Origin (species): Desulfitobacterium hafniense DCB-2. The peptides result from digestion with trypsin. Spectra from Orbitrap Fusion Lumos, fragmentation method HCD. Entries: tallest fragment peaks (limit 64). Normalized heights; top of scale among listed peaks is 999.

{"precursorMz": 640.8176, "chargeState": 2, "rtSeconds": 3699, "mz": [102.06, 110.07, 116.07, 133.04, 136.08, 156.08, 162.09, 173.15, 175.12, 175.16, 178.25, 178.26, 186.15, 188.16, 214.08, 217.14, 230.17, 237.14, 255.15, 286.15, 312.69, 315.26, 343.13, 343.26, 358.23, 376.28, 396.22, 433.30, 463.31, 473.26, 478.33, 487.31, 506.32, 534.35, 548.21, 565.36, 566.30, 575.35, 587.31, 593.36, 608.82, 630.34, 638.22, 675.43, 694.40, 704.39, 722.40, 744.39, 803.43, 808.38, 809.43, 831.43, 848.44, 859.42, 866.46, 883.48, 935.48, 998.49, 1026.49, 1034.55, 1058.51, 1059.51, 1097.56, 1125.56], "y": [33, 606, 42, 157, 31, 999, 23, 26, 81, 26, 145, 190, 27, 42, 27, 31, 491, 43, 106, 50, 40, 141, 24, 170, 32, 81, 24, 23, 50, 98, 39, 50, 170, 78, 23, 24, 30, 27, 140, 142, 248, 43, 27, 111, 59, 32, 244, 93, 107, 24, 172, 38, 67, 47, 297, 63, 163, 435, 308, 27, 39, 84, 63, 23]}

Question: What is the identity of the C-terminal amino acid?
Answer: The residue is histidine (H).

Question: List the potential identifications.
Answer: [TMT6plex]-IYSESGC[Carbamidomethyl]VH, secure, 99%

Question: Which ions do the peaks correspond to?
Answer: 156.08 y1, 255.15 y2, 343.26 b1, 506.32 b2, 593.36 b3, 722.40 b4, 809.43 b5, 866.46 b6, 1026.49 b7, 1125.56 b8, 237.14 y2-H2O, 575.35 b3-H2O, 704.39 b4-H2O, 848.44 b6-H2O, 315.26 a1, 478.33 a2, 565.36 a3, 694.40 a4, 998.49 a7, 1097.56 a8, 102.06 imm. E, 110.07 imm. H, 133.04 imm. C(cam), 136.08 imm. Y, 230.17 tag ion

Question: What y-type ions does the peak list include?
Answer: y1 and y2.